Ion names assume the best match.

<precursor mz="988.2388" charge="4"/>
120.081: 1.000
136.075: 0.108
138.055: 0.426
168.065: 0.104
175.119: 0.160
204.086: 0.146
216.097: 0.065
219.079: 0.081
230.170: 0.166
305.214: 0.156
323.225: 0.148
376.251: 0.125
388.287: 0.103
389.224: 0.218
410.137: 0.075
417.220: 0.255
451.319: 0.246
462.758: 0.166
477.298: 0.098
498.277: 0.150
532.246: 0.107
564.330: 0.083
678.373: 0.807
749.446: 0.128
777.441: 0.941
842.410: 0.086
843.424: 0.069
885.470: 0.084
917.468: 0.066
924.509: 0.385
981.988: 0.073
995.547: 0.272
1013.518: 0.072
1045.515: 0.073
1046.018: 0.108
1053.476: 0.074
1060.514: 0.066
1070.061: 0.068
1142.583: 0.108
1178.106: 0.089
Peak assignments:
- 175.119: y1 +R
- 417.220: y3 +QN
- 532.246: y4 +D
- 1053.476: y8
- 843.424: y11++ +K(+304.21)EA
- 1045.515: y14++ +QEF
- 376.251: b1 +(+304.21)-A
- 477.298: b2 +T
- 564.330: b3 +S
- 678.373: b4 +N
- 777.441: b5 +V
- 924.509: b6 +F
- 995.547: b7 +A
- 1142.583: b8 +M(+15.99)
- 842.410: y7-CH4SO
- 1060.514: y9-CH4SO
- 1013.518: y14-CH4SO++
- 749.446: a5
- 216.097: QS internal
- 219.079: AM(+15.99) internal
- 410.137: M(+15.99)FD internal
- 120.081: immonium F
- 305.214: intact tag
- 1046.018: y14++ M+1
Peptide call: (+304.21)-ATSNVFAM(+15.99)FDQSQIQEFK(+304.21)EAFNM(+15.99)IDQNR
Confidence in the match: 99%
Chemical formula: C160[13C]14H267N41[15N]4O55S2; Monoisotopic mass: 3948.9272 Da; Share of listed intensity explained: 70%; Backbone bonds with an ion: 14 of 27; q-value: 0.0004; Order taken from the database: F9-I14, Q15-F17, K18-A20, F21-I24, Q26-N27

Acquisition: The sample is from Homo sapiens. Protease: trypsin. Data were collected with HCD fragmentation on Orbitrap Exploris 480.